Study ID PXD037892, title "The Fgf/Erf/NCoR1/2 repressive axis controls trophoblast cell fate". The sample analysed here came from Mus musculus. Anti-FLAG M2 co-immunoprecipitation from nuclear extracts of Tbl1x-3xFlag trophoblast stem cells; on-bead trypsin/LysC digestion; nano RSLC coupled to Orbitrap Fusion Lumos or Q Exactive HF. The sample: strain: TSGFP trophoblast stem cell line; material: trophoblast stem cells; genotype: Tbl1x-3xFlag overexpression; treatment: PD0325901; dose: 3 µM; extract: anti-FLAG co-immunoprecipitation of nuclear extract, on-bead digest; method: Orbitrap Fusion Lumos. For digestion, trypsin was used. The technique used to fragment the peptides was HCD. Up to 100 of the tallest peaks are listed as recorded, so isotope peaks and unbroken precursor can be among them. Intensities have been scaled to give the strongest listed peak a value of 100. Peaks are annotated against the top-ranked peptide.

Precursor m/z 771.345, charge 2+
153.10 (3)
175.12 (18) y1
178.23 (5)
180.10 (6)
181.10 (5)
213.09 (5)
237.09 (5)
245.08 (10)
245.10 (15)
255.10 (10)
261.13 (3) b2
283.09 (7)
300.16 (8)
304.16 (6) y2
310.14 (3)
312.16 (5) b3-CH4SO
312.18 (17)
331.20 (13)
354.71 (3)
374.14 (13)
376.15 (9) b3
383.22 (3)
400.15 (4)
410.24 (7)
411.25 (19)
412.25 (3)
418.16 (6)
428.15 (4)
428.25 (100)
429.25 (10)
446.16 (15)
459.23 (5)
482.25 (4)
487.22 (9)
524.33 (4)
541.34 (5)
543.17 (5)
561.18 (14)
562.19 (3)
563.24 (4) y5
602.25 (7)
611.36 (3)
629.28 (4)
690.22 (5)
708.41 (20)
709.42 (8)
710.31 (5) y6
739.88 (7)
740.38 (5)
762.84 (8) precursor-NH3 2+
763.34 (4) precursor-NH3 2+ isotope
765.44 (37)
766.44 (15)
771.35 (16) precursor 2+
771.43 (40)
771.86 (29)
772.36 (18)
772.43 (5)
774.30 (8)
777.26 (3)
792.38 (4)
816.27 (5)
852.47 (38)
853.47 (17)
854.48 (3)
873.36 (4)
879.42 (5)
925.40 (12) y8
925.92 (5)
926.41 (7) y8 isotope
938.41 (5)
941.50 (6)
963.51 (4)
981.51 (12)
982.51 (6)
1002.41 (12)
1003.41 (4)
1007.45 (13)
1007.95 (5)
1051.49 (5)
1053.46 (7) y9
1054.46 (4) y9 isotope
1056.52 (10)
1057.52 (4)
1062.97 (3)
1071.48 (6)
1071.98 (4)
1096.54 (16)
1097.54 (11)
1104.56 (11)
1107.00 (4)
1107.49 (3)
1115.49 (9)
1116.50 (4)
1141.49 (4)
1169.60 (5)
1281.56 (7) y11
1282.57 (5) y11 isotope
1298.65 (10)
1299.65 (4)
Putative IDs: {"LM(ox)DLQSQFGSDER": 0.90}
Elemental formula: C63H100N18O25S | Monoisotopic mass: 1540.6828 Da | Backbone bonds with an ion: 8 of 12 | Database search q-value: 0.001 | Protein match: Nucleolar protein 8 (Nol8, Q3UHX0) | Location: 848-860 | Protein's organism: Mus musculus | Precursor neutral mass: 1540.675 Da | Order taken from the database: L1-M2, S6-Q7, G9-D11